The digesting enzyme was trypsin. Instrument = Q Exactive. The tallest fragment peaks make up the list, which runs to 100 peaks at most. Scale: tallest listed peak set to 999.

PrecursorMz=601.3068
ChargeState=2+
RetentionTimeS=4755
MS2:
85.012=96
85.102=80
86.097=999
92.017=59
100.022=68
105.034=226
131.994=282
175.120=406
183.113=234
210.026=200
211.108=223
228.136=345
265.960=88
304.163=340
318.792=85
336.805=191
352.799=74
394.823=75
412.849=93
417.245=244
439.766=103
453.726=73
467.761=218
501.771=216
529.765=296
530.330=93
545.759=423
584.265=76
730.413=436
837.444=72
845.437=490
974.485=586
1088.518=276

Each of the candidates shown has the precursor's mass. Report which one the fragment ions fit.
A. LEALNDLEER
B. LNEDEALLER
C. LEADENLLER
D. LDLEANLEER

B fits best. Tally of matched b and y ions: 3 for A, 9 for B, 5 for C and 3 for D.

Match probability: 99%
Ion assignments: 175.120 (y1+), 304.163 (y2+), 417.245 (y3+), 530.330 (y4+), 730.413 (y6+), 845.437 (y7+), 974.485 (y8+), 1088.518 (y9+), 228.136 (b2+), 211.108 (b2-NH3+), 86.097 (imm L/I)